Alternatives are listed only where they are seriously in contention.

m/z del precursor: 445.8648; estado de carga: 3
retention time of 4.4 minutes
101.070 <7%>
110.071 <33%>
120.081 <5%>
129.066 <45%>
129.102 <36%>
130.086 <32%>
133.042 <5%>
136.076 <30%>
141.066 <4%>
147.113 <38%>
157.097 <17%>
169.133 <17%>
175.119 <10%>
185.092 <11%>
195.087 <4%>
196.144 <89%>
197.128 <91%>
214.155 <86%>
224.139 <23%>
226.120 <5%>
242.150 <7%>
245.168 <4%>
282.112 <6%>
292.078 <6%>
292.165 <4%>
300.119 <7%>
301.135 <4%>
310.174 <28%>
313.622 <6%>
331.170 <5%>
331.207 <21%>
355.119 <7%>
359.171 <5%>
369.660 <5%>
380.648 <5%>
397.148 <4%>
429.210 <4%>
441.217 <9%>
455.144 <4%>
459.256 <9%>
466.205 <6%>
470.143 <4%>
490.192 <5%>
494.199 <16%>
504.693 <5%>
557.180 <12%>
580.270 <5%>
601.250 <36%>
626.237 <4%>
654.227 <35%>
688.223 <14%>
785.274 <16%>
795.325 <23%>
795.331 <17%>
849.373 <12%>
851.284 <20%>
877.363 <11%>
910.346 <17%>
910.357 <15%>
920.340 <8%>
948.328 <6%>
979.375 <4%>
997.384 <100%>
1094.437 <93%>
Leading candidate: QIPSDGHC(+57.02)MYK (99%)
Mods: carbamidomethylation on C8
Theoretical neutral mass: 1334.5747 Da
Mass error: -1.6 ppm
Share of listed intensity explained: 62%
Backbone bonds with an ion: 9 of 10
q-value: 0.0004
Neutral mass: 1334.573 Da
Assigned peaks:
101.070 <7%> a1
110.071 <33%> H immonium
120.081 <5%> n/a
129.066 <45%> n/a
129.102 <36%> y1-H2O
130.086 <32%> y1-NH3
133.042 <5%> C(cam) immonium
136.076 <30%> Y immonium
141.066 <4%> n/a
147.113 <38%> y1
157.097 <17%> internal PS-CO
169.133 <17%> n/a
175.119 <10%> n/a
185.092 <11%> internal PS
195.087 <4%> internal GH
196.144 <89%> n/a
197.128 <91%> n/a
214.155 <86%> a2
224.139 <23%> b2-H2O
226.120 <5%> n/a
242.150 <7%> b2
245.168 <4%> n/a
282.112 <6%> n/a
292.078 <6%> internal C(+57.02)M
292.165 <4%> y2-H2O
300.119 <7%> internal PSD
301.135 <4%> n/a
310.174 <28%> y2
313.622 <6%> n/a
331.170 <5%> n/a
331.207 <21%> n/a
355.119 <7%> internal GHC(+57.02)
359.171 <5%> b7-H2O 2+
369.660 <5%> y5 2+
380.648 <5%> n/a
397.148 <4%> internal SDGH
429.210 <4%> n/a
441.217 <9%> y3
455.144 <4%> internal C(+57.02)MY
459.256 <9%> n/a
466.205 <6%> n/a
470.143 <4%> internal DGHC(+57.02)
490.192 <5%> y8-H2O 2+
494.199 <16%> internal PSDGH
504.693 <5%> n/a
557.180 <12%> n/a
580.270 <5%> b6-H2O
601.250 <36%> y4
626.237 <4%> n/a
654.227 <35%> internal PSDGHC(+57.02)
688.223 <14%> n/a
785.274 <16%> n/a
795.325 <23%> y6
795.331 <17%> n/a
849.373 <12%> n/a
851.284 <20%> n/a
877.363 <11%> b8-H2O
910.346 <17%> n/a
910.357 <15%> y7
920.340 <8%> n/a
948.328 <6%> n/a
979.375 <4%> y8-H2O
997.384 <100%> y8
1094.437 <93%> y9

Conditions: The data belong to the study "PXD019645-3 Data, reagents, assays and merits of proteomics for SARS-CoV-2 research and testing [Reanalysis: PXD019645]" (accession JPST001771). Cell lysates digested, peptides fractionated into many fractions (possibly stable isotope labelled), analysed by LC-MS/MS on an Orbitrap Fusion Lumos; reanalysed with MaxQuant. Sample conditions: material: cells. enzyme=trypsin. Run on Orbitrap Fusion Lumos.